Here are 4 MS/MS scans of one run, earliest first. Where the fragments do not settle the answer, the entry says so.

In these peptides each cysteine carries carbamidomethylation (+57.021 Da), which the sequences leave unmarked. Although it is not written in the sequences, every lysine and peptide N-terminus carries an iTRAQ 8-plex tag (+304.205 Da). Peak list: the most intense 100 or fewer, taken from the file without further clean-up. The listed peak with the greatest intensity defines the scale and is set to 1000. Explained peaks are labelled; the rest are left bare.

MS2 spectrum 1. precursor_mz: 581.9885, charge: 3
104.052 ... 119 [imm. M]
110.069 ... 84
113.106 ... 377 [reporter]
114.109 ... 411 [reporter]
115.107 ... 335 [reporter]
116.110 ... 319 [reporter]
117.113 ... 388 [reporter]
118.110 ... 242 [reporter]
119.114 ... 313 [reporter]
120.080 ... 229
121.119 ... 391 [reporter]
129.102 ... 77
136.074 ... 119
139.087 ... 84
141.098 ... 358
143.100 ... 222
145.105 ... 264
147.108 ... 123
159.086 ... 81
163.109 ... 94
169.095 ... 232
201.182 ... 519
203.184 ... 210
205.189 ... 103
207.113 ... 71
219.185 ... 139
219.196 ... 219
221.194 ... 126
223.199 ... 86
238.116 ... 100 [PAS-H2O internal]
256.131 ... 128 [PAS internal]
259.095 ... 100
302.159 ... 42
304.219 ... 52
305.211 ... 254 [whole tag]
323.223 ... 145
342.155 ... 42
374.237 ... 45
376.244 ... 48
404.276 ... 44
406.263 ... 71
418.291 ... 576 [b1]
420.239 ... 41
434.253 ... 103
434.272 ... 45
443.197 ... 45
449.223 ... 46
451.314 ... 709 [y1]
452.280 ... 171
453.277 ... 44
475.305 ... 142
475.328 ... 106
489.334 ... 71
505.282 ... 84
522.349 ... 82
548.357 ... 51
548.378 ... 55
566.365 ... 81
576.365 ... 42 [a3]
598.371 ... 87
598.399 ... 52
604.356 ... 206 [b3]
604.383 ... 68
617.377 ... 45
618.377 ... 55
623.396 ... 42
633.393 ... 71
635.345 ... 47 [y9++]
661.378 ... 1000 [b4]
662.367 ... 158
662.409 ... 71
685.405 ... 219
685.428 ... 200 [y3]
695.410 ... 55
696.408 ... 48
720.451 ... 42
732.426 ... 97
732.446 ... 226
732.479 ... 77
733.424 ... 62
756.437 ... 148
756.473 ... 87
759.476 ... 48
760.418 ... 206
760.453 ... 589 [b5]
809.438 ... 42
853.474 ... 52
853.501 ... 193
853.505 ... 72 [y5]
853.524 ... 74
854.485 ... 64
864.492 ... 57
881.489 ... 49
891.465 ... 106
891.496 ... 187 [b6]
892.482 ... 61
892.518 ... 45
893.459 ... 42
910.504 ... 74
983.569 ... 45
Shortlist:
1. LGEGVMPASFK 99%
Formula: C65[13C]14H130N18[15N]2O21S
Calculated monoisotopic mass: 1742.9851 Da

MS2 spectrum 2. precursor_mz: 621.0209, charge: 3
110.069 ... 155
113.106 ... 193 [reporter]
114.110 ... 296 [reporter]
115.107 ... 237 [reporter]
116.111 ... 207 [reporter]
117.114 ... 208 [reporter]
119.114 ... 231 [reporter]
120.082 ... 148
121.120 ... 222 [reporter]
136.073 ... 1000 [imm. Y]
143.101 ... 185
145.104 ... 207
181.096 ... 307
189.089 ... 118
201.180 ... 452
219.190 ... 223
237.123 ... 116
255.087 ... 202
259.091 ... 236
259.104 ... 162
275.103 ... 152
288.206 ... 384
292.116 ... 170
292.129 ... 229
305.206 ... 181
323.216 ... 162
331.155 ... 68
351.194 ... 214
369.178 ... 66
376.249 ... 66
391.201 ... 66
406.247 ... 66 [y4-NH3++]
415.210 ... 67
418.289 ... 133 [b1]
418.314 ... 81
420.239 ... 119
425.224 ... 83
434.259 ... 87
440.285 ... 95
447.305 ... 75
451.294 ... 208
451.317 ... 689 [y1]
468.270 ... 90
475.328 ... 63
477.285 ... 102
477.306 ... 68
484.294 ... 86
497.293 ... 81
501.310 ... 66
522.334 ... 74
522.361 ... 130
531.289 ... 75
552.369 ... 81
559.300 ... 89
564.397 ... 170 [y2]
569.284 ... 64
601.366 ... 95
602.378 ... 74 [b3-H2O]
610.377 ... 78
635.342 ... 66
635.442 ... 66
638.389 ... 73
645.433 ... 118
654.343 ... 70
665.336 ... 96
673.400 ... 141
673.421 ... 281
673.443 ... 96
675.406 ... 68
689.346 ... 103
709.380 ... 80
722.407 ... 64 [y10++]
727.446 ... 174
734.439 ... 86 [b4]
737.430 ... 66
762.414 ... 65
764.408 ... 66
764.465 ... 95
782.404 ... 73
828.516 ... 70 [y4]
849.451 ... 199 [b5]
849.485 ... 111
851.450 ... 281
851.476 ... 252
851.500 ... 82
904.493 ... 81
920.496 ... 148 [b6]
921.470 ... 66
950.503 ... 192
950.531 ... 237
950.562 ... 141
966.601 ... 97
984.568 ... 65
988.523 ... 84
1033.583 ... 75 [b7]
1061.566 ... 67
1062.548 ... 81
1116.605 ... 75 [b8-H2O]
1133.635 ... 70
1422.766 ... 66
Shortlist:
1. LTTNDALTYLK 90%
Formula: C70[13C]14H141N19[15N]2O25
Calculated monoisotopic mass: 1860.0818 Da

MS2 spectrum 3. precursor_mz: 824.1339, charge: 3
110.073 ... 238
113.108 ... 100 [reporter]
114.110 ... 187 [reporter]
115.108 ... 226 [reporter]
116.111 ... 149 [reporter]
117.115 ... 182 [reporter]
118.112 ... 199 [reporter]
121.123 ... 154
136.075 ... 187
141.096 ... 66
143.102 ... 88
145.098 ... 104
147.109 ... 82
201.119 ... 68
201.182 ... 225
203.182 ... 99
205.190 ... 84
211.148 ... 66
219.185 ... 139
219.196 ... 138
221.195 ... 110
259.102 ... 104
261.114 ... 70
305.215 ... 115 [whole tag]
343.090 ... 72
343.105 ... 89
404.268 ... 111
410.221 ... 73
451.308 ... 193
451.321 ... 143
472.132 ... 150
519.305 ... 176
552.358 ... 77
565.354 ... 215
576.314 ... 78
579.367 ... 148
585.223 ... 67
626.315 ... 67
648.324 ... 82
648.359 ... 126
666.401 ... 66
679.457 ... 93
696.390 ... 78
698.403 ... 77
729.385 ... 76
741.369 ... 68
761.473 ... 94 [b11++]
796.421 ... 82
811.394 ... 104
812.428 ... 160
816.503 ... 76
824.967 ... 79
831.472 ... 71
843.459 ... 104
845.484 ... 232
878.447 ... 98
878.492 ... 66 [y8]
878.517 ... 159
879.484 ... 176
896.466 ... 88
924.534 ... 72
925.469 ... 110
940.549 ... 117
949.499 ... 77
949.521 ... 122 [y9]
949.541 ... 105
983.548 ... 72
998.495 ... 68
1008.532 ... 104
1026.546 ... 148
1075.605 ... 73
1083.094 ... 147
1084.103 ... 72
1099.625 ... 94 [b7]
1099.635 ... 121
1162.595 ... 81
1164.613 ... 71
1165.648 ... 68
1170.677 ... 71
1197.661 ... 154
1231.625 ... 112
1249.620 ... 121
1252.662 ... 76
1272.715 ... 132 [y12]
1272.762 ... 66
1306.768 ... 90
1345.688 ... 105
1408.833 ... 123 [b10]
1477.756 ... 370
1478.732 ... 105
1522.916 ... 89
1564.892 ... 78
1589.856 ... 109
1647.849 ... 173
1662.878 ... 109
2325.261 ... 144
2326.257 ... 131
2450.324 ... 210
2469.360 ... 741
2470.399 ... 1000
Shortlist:
1. AENRPLNVPLIAPFTIASSR 75%

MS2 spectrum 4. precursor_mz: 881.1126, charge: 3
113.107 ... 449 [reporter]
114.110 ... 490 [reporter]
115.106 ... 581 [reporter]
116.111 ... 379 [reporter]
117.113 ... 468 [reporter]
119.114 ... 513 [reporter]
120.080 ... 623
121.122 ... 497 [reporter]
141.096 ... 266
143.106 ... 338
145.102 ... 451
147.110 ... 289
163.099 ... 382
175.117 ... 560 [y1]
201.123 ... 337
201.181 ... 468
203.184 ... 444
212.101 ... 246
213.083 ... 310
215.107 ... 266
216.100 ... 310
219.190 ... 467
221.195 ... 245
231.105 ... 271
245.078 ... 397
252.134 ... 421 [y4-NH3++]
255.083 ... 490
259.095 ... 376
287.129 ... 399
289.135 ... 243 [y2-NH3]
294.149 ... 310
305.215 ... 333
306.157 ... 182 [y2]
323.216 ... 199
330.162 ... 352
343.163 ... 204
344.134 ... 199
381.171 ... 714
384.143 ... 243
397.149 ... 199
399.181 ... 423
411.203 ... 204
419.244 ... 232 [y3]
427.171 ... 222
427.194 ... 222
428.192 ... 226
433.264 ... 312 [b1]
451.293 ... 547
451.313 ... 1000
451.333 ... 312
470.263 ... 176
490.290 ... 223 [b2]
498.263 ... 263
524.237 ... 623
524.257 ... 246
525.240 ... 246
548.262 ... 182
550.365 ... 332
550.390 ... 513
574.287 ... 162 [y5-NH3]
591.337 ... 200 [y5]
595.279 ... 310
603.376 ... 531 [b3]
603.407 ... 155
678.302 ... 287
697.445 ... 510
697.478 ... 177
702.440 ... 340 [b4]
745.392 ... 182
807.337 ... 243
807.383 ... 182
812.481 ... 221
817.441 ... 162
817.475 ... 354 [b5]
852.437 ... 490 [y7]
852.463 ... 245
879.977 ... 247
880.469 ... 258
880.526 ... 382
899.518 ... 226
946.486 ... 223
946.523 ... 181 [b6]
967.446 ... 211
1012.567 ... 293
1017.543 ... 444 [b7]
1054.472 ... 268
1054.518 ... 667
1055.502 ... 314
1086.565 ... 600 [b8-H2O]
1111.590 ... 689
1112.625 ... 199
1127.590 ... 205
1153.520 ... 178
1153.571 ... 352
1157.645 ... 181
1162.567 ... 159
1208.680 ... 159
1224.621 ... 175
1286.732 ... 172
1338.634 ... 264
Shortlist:
1. QGLVDEASVTNAVSNNFATLMR 99%
Formula: C105[13C]7H185N32[15N]O38S
Calculated monoisotopic mass: 2640.3484 Da

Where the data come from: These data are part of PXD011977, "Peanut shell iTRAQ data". Sample source (organism): Arachis hypogaea. Proteins were digested with trypsin. Spectrometer: TripleTOF 5600.